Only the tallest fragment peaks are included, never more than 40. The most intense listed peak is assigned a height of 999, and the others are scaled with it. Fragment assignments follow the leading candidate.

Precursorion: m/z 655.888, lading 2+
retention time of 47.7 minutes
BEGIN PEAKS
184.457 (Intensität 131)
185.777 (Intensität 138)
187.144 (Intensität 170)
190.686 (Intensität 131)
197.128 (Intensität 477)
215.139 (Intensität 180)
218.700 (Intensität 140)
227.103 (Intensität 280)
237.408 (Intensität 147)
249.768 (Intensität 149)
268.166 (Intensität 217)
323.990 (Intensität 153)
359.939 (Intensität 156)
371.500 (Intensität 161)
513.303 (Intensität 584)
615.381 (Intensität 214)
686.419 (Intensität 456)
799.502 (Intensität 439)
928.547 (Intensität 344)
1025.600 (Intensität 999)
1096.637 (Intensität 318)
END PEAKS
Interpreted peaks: 187.144 is a2; 197.128 is b2-H2O; 215.139 is b2; 227.103 is PE internal; 268.166 is b3-H2O; 513.303 is y9++; 615.381 is y5; 686.419 is y6; 799.502 is y7; 928.547 is y8; 1025.600 is y9; 1096.637 is y10
Assignment: ITAPELAEVLVR (0.99)
Elemental formula: C59H103N15O18
Calculated monoisotopic mass: 1309.7606 Da
Matched intensity: 78%
Cleavages seen: 6 of 11
From protein: RecBCD enzyme subunit RecB (recB, Q8KDI1)
Protein positions: 1041-1052
Species: Chlorobaculum tepidum

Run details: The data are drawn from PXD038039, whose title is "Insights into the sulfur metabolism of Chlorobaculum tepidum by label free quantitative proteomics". Sample organism: Chlorobaculum tepidum TLS. Experimental condition: material: extracellular sulfur globules; time: 20 hours post incubation. Enzymatic digestion was performed using trypsin. Fragmentation used: HCD.